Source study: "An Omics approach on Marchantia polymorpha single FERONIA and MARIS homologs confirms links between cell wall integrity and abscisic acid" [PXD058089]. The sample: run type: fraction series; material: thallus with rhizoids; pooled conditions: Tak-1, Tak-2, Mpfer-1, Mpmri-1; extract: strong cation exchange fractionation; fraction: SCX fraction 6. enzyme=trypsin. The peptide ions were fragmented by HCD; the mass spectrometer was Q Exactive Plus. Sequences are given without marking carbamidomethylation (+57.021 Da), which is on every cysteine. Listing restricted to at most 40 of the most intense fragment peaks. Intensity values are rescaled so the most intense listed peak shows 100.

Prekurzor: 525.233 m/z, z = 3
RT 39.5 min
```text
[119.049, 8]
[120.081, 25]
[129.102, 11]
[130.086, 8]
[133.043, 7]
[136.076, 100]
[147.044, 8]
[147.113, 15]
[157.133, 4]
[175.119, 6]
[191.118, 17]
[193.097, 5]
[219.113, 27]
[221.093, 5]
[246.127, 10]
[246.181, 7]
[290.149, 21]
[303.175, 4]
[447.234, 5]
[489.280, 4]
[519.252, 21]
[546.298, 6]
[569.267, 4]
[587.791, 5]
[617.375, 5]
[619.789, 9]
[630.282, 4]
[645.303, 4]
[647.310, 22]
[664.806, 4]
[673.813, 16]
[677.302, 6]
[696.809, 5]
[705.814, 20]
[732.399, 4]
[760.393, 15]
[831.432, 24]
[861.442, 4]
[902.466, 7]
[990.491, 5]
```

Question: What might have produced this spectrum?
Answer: YGDTM[Oxidation]EEDKGWVK
Probability: 0.99

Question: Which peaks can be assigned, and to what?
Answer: 129.102 y(1)-H2O, 130.086 y(1)-NH3, 136.076 Imm-Y, 147.113 y(1), 193.097 a(2), 221.093 b(2), 246.181 y(2), 489.280 y(4), 569.267 y(9) 2+, 587.791 y(10)-CH4SO 2+, 617.375 y(5), 619.789 y(10) 2+, 645.303 y(11)-CH4SO 2+, 673.813 y(12)-CH4SO 2+, 677.302 y(11) 2+, 696.809 y(12)-H2O 2+, 705.814 y(12) 2+, 732.399 y(6), 861.442 y(7), 990.491 y(8)

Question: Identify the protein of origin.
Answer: sucrose-phosphate phosphatase (AXG93_523s1040, A0A176VW22), residues 83 to 95; it is shared, with other genes numbering 1.

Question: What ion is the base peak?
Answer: m/z 136.076 represents Imm-Y, namely the immonium ion of tyrosine.